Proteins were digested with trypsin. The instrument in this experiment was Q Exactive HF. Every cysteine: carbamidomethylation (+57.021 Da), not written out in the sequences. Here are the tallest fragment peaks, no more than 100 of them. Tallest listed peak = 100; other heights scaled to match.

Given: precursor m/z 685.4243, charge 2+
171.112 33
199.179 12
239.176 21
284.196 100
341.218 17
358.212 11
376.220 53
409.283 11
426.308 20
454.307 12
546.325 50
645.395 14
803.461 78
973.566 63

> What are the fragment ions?
376.220: y4, 546.325: y6 +GI, 645.395: y7 +V, 803.461: y9 +GT, 973.566: y11 +GL, 171.112: b2 +IG, 284.196: b3 +L, 454.307: b5 +LG, 358.212: y4-H2O, 426.308: a5, 341.218: internal-GLLG

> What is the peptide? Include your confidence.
{"IGLLGLGTVGIGTAK": "99%"}

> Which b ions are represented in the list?
b2, b3 and b5.

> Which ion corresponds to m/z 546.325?
The peak at m/z 546.325 comes from y6, that is, the last 6 residues (GIGTAK), charge 1+.

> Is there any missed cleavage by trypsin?
No.

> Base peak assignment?
m/z: 284.196 | Ion: b3 | Description: the first 3 residues (IGL), charge 1+